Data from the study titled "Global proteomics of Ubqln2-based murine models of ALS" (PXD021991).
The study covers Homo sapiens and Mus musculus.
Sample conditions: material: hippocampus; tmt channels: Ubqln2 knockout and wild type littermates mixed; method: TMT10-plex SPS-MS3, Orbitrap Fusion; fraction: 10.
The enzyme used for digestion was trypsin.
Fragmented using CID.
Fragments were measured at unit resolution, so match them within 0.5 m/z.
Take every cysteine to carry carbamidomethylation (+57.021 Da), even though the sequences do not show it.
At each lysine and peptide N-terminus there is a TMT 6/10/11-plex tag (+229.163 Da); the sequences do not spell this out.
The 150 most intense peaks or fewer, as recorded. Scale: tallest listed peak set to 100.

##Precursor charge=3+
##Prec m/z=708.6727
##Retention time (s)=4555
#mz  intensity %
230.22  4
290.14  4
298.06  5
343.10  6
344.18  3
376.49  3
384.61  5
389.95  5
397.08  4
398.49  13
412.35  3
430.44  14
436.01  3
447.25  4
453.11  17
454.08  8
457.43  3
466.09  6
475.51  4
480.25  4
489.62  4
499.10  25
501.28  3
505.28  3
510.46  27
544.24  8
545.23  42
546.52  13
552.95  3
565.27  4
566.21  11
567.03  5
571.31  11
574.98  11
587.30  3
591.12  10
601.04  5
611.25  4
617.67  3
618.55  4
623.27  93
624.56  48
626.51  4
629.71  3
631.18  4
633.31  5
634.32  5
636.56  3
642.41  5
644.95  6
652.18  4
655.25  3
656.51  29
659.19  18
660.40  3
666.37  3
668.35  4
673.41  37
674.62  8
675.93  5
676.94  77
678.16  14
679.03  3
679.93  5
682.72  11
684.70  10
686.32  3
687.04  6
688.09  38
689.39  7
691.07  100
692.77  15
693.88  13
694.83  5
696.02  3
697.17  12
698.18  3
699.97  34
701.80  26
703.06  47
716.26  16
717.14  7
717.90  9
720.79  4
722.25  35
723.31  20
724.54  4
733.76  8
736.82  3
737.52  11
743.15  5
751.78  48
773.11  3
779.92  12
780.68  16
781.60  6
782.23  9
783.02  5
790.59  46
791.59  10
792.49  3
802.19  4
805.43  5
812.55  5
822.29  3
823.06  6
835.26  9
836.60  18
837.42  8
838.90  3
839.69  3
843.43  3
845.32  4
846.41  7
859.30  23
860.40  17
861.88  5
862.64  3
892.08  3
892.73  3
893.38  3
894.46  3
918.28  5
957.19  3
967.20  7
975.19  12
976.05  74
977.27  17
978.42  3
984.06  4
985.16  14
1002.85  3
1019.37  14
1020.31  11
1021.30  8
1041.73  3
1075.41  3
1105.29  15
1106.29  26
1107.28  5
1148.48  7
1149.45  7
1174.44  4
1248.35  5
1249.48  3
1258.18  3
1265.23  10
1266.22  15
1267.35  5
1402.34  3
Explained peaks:
343.10: b1
453.11: y3
510.46: y8^2
545.23: b3
566.21: y4
574.98: y9^2
623.27: y5
656.51: y10^2
659.19: b4
692.77: b10-18^2
701.80: b10^2
716.26: b5
717.14: b5+i
722.25: y6
723.31: y6+i
733.76: y12^2
751.78: b11^2
779.92: b12^2
790.59: y13^2
836.60: b13^2
859.30: y7
975.19: b15^2
1019.37: y8
1020.31: y8+i
1105.29: b8
1148.48: y9
Peptide call: ISDNGPYECHVGIYDR (firm)
Modified residues: only the fixed ones
Formula: C89[13C]4H139N24[15N]O30S
Calculated mass: 2122.9945 Da
Precursor mass error: +0.8 ppm
Share of listed intensity explained: 34%
Cleavages seen: 13 of 15
Neutral mass: 2122.996 Da
Order not shown by the fragments: S2-D3, Y14-D15